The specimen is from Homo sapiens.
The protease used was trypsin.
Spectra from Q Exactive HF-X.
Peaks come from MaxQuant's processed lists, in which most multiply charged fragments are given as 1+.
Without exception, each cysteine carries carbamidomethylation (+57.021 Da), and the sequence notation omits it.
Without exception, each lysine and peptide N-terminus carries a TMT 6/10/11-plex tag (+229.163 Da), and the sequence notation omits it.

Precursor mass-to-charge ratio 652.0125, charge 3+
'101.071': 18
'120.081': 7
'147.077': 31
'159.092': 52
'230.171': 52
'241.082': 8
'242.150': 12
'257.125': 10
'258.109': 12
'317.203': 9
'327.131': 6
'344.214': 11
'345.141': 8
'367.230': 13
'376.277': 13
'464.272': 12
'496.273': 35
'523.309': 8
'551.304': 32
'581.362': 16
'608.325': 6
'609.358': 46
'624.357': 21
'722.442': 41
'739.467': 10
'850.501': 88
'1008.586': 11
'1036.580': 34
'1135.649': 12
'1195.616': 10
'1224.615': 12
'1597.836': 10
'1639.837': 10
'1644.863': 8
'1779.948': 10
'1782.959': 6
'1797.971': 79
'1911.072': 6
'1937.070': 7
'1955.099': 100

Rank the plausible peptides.
HEILQWVLQTDSQQ
Match confidence: 99%
Other candidates: none in contention

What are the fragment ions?
101.07 imm. Q | 147.08 y1 | 159.09 imm. W | 230.17 tag ion | 242.15 int(LQ) | 257.13 y2-H2O | 258.11 y2-NH3 | 345.14 y3-NH3 | 367.23 b1 | 496.27 b2 | 581.36 a3 | 609.36 b3 | 722.44 b4 | 850.50 b5 | 1008.59 a6 | 1036.58 b6 | 1135.65 b7

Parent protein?
Leucine-rich repeat-containing protein 59 (LRRC59, Q96AG4), residues 294 to 307.

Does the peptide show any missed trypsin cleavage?
None present.